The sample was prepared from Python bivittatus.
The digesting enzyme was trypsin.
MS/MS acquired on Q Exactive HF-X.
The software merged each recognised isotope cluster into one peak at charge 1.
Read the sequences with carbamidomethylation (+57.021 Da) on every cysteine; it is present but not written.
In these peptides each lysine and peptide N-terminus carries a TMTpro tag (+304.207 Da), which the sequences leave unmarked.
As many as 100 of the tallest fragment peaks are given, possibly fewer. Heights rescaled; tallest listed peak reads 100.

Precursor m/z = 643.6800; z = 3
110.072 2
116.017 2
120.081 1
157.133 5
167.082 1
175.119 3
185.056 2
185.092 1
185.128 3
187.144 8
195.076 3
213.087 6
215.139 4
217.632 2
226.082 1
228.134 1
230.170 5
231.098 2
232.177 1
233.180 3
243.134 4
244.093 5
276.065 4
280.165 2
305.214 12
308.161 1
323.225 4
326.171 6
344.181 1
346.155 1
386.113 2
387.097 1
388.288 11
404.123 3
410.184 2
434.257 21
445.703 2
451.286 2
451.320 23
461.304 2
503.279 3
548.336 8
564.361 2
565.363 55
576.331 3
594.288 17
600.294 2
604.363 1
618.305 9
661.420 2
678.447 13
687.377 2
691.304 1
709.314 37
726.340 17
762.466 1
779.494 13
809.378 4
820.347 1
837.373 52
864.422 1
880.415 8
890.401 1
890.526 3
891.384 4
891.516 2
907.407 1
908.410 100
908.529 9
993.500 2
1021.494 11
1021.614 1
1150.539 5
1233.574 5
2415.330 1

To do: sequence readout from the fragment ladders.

The neutral mass is 1928.018 Da for the 3+ precursor at m/z 643.6800.

y series, C-terminal end first, starting from the mass of water plus a proton (19.018):
y1 451.320: +432.302 = K(+304.21)
y2 565.363: +114.043 = N
y3 678.447: +113.084 = L/I
y4 779.494: +101.047 = T
y5 908.529: +129.035 = E
y6 1021.614: +113.085 = L/I
How far from the last y ion to MH+? 907.41 = a stretch of undetermined residues

Take a proton (1.007) as the start and read the b series from the N-terminus:
b1 434.257: +433.250 = E with the terminal +304.21
b2 594.288: +160.031 = C(+57.02)
b3 709.314: +115.026 = D
b4 837.373: +128.059 = Q
b5 908.410: +71.037 = A
b6 1021.494: +113.084 = L/I
b7 1150.539: +129.045 = E

The peptide ECDQAIETLNK is the match, with a theoretical mass of 1928.017 Da. The mass differences alone cannot distinguish L from I.

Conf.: 0.99
Peak annotations:
157.13 → internal AI-CO
185.13 → internal AI
187.14 → internal TL-CO
213.09 → internal ET-H2O
215.14 → internal TL
228.13 → internal LN
231.10 → internal ET
243.13 → internal IE
244.09 → internal DQ
276.07 → internal CD
305.21 → whole tag
326.17 → internal IET-H2O
344.18 → internal IET
404.12 → internal CDQ
434.26 → b1
451.32 → y1
548.34 → y2-NH3
565.36 → y2
594.29 → b2
661.42 → y3-NH3
678.45 → y3
691.30 → b3-H2O
709.31 → b3
762.47 → y4-NH3
779.49 → y4
809.38 → a4
820.35 → b4-NH3
837.37 → b4
880.42 → a5
890.40 → b5-H2O
890.53 → y5-H2O
891.38 → b5-NH3
891.52 → y5-NH3
908.41 → b5
908.53 → y5
993.50 → a6
1021.49 → b6
1021.61 → y6
1150.54 → b7
1233.57 → b8-H2O